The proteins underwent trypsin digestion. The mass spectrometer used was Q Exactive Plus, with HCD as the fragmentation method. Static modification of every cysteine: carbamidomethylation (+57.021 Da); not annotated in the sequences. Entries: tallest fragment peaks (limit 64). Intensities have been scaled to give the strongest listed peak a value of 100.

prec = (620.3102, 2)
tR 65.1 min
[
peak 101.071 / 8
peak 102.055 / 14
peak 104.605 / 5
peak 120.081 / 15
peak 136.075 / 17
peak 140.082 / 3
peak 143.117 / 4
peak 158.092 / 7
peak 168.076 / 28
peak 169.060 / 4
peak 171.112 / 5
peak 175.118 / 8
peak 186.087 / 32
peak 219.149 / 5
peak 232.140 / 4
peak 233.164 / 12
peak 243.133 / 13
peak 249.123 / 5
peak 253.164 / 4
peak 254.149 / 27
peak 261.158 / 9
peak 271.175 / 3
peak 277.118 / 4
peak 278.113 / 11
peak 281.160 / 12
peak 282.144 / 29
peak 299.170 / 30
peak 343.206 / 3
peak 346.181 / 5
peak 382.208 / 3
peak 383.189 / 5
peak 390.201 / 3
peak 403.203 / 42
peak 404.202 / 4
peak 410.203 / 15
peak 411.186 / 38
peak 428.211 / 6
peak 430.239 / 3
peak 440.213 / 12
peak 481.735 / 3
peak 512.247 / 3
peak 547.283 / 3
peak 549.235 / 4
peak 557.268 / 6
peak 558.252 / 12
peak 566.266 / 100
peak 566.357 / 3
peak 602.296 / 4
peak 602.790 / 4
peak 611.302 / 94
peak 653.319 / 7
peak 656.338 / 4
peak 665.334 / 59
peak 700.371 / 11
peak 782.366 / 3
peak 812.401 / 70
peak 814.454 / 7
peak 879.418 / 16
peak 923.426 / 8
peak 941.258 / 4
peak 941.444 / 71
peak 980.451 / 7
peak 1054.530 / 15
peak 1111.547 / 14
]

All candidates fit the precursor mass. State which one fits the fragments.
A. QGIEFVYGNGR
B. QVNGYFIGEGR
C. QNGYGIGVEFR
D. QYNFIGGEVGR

A; QGIEFVYGNGR. Matches (b and y ions) = 13 for A, 3 for B, 2 for C and 3 for D.

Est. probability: 99%
Matched peaks: 101.071 a1; 102.055 E immonium; 120.081 F immonium; 136.075 Y immonium; 143.117 GI-CO internal; 158.092 a2; 168.076 b2-H2O; 169.060 b2-NH3; 171.112 GI internal; 175.118 y1; 186.087 b2; 232.140 y2; 243.133 IE internal; 249.123 EF-CO internal; 271.175 a3; 277.118 EF internal; 281.160 b3-H2O; 282.144 b3-NH3; 299.170 b3; 346.181 y3; 390.201 IEF internal; 403.203 y4; 410.203 b4-H2O; 411.186 b4-NH3; 428.211 b4; 549.235 y5-NH3; 557.268 b5-H2O; 558.252 b5-NH3; 566.266 y5; 611.302 prec-H2O^2; 656.338 b6-H2O; 665.334 y6; 812.401 y7; 923.426 y8-H2O; 941.444 y8; 1054.530 y9; 1111.547 y10